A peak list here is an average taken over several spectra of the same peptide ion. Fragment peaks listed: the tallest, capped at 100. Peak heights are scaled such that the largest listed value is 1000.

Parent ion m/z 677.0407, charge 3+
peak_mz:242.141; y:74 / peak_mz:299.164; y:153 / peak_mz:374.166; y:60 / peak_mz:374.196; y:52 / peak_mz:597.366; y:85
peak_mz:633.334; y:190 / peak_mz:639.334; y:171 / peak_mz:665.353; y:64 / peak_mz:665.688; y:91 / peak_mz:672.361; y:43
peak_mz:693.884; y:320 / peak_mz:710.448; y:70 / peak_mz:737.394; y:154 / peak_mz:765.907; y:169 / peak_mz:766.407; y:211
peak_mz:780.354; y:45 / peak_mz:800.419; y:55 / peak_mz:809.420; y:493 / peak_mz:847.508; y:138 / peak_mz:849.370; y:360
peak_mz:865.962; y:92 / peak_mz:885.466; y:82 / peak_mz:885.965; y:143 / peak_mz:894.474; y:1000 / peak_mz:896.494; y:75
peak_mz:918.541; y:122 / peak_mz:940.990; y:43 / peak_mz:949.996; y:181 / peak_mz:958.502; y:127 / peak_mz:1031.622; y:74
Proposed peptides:
- IQGLSGSPEELAHLHSLLK [0.99]
Modifications: none
Formula: C90H149N25O28
Backbone bonds with an ion: 13 of 18
What each peak is: 894.474 = y17(2+), 809.420 = y15(2+), 693.884 = y12(2+), 766.407 = y14(2+) isotope, 949.996 = y18-NH3(2+), 639.334 = y18(3+), 765.907 = y14(2+), 737.394 = y13(2+), 299.164 = b3, 885.965 = y17-NH3(2+), 847.508 = y7, 958.502 = y18(2+), 918.541 = y8, 865.962 = y16(2+), 597.366 = y5, 885.466 = b17(2+), 1031.622 = y9, 710.448 = y6, 800.419 = y15-H2O(2+)

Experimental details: The sample was sourced from Zea mays. Fragment ions were generated by CID.